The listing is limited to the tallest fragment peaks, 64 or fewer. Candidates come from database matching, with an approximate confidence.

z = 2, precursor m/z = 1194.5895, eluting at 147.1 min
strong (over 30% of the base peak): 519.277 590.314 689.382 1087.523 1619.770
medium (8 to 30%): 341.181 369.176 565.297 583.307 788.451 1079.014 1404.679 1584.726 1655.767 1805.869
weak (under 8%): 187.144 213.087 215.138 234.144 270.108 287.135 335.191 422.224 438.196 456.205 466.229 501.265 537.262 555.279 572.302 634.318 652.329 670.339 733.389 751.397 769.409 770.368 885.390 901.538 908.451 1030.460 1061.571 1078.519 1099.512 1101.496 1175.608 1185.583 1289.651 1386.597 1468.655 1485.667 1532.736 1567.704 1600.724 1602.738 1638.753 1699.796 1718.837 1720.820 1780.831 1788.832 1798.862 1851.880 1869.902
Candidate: TLPDGVSVSQDNNC[Carbamidomethyl]IVVAPSTSK 99%
Mods: carbamidomethylation on C14
Molecular formula: C99H166N28O38S
Calculated mass: 2387.1639 Da
Error: +0.2 ppm
Share of listed intensity explained: 85%
Bond coverage: 17 of 22
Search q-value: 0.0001
Annotated peaks: 519.277 (y5) | 590.314 (y6) | 1087.523 (y21^2) | 1619.770 (y15) | 689.382 (y7) | 1805.869 (y17) | 788.451 (y8) | 369.176 (int PDGV) | 1404.679 (y13) | 565.297 (b6-18) | 1079.014 (y21-17^2) | 583.307 (b6) | 1289.651 (y12) | 1532.736 (y14) | 1718.837 (y16) | 270.108 (int PDG) | 187.144 (a2) | 1078.519 (y21-18^2) | 572.302 (y6-18) | 456.205 (int PDGVS) | 751.397 (b8-18) | 1798.862 (b17) | 1061.571 (y10) | 1869.902 (b18) | 652.329 (b7-18) | 501.265 (y5-18) | 769.409 (b8) | 335.191 (y3) | 1699.796 (b16) | 555.279 (int PDGVSV) | 901.538 (y9) | 422.224 (y4) | 234.144 (y2) | 1175.608 (y11) | 215.138 (b2) | 1600.724 (b15) | 466.229 (b5-18) | 213.087 (int PD) | 1602.738 (y15-17) | 1185.583 (parent-18^2) | 1788.832 (y17-17) | 1851.880 (b18-18) | 670.339 (b7)

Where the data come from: Sample details: organism: Synechococcus; treatment: cyanophage infection. Cleaved with trypsin. The peptide ions were fragmented by HCD; the mass spectrometer was Q Exactive.